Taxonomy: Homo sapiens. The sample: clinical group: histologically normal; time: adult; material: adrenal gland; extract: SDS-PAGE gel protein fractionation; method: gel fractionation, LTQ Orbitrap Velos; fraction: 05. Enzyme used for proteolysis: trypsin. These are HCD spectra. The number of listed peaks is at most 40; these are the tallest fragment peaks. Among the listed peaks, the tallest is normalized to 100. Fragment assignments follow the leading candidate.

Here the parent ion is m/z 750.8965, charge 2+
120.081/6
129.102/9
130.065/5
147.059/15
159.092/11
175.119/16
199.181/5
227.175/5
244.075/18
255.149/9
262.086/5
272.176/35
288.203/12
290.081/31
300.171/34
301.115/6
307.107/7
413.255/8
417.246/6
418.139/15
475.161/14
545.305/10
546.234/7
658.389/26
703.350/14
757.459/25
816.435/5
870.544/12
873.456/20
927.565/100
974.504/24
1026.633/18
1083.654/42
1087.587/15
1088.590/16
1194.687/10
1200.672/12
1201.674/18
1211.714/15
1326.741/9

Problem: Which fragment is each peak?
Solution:
175.119 y1 +R
288.203 y2 +L
417.246 y3 +E
545.305 y4 +Q
658.389 y5 +L
757.459 y6 +V
870.544 y7 +L
927.565 y8 +G
1026.633 y9 +V
1083.654 y10 +G
1211.714 y11 +Q
1326.741 y12 +D
290.081 b2 +(+43.01)-MD
418.139 b3 +Q
475.161 b4 +G
1194.687 y11-NH3
147.059 a1
262.086 a2
301.115 int DQG

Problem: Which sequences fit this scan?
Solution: (+43.01)-MDQGVGLVLQELR - 0.99

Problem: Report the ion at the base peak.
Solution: That peak, m/z 927.565, is y8: the last 8 residues (GLVLQELR), charge 1+.

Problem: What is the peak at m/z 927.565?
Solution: The annotation at m/z 927.565 is y8, which stands for the last 8 residues (GLVLQELR), charge 1+.